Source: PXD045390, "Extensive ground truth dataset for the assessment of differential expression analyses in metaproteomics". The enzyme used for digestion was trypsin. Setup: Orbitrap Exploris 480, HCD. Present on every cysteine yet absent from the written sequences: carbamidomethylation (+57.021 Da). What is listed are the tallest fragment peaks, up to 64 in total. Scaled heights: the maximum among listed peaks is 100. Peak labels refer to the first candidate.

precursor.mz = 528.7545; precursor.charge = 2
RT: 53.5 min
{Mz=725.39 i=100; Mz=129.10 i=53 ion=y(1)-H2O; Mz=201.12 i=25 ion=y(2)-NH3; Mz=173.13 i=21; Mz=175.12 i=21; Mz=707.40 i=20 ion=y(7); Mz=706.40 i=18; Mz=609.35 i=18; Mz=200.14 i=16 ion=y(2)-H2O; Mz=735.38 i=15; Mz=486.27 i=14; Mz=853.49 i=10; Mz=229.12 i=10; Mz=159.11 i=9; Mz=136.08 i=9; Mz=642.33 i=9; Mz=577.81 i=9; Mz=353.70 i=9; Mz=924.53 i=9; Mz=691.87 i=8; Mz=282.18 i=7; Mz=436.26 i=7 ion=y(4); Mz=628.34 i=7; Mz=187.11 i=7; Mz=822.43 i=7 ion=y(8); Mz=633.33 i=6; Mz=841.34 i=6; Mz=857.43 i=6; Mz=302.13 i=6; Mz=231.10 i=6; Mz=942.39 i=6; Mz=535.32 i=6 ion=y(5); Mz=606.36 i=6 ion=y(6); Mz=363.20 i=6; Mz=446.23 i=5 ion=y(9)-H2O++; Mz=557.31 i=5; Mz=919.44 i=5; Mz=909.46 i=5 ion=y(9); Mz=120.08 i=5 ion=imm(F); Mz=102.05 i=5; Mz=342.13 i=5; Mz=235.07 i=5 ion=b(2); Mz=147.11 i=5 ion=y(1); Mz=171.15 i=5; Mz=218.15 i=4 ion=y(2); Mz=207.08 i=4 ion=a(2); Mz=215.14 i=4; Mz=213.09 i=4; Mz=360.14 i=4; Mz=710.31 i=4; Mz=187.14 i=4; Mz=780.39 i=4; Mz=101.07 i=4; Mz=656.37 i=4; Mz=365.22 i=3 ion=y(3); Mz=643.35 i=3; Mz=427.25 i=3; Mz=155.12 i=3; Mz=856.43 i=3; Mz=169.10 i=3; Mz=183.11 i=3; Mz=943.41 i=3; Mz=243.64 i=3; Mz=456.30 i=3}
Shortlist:
#1 M[Oxidation]SDTAVAFAK: 99%
Modifications: oxidation on M1
Formula: C45H73N11O16S
Monoisotopic mass: 1055.4957 Da
Precursor mass error: -1.2 ppm
Bonds covered: 9 of 9
Residues the ladder does not order: none
Apparently also in the isolation window: LSVETEAKPAAPVDR (3+, m/z 528.28): 175.12 y(1), 486.27 y(4), 628.34 y(6), 725.39 y(7), 853.49 y(8), 924.53 y(9)